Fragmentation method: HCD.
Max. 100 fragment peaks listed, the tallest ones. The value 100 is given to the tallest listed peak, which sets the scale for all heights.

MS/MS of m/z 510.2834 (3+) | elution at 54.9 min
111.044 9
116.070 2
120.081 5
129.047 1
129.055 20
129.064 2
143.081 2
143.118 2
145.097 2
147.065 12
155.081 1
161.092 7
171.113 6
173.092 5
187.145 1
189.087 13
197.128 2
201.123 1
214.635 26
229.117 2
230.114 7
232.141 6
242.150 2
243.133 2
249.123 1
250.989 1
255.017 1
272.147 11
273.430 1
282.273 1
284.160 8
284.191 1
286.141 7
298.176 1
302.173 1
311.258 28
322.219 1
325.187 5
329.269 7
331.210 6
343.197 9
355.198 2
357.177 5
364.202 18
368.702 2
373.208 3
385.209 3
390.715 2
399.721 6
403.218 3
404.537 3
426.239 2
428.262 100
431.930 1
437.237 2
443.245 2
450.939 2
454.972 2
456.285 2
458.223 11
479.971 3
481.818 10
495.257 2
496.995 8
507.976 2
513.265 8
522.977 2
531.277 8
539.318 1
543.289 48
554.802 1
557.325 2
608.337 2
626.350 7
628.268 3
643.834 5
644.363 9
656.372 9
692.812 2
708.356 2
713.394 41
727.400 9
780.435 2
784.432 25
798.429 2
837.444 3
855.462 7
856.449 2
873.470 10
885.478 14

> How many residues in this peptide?
15 residues long.

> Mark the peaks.
232.141 y2 | 331.210 y3 | 428.262 y4 | 214.635 y4++ | 543.289 y5 | 272.147 y5++ | 656.372 y6 | 713.394 y7 | 784.432 y8 | 885.478 y9 | 443.245 y9++ | 189.087 b2 | 302.173 b3 | 403.218 b4 | 531.277 b5 | 644.363 b6 | 873.470 b9 | 284.160 b3-H2O | 385.209 b4-H2O | 513.265 b5-H2O | 626.350 b6-H2O | 727.400 b7-H2O | 798.429 b8-H2O | 855.462 b9-H2O | 856.449 b9-NH3 | 161.092 a2 | 143.118 internal GL-CO | 145.097 internal TA-CO | 155.081 internal TA-H2O | 171.113 internal GL | 173.092 internal TA | 197.128 internal PV | 201.123 internal LD-CO | 229.117 internal LD | 230.114 internal TQ | 242.150 internal QI | 286.141 internal GLD | 325.187 internal LTQ-H2O | 343.197 internal LTQ | 357.177 internal AGLD | 456.285 internal LTQI

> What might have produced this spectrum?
{"STLTQITAGLDPVGR": "99%"}